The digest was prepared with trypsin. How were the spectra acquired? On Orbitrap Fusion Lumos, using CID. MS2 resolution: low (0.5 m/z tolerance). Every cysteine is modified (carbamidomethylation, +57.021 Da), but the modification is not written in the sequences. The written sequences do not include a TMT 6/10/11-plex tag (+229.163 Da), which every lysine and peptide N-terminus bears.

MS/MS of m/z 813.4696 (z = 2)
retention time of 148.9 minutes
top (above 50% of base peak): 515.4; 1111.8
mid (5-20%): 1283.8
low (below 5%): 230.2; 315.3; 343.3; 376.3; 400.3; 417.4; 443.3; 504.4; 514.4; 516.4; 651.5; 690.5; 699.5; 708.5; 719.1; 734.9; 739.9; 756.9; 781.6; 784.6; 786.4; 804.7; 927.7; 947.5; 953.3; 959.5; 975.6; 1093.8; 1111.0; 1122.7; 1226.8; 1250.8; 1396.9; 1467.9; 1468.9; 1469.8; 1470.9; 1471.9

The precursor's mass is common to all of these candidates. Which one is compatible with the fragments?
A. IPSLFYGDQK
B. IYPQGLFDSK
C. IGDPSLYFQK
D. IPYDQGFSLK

(C)
Per candidate, the matched b and y ions number 6 for A, 4 for B, 14 for C and 4 for D.

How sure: 0.99
Fragment ions: 315.3 = a1, 343.3 = b1, 376.3 = y1, 400.3 = b2, 504.4 = y2, 515.4 = b3, 516.4 = b3 M+1, 651.5 = y3, 699.5 = b5, 804.7 = precursor-H2O++, 927.7 = y5, 975.6 = b7, 1093.8 = y7-H2O, 1111.8 = y7, 1122.7 = b8, 1250.8 = b9, 1283.8 = y9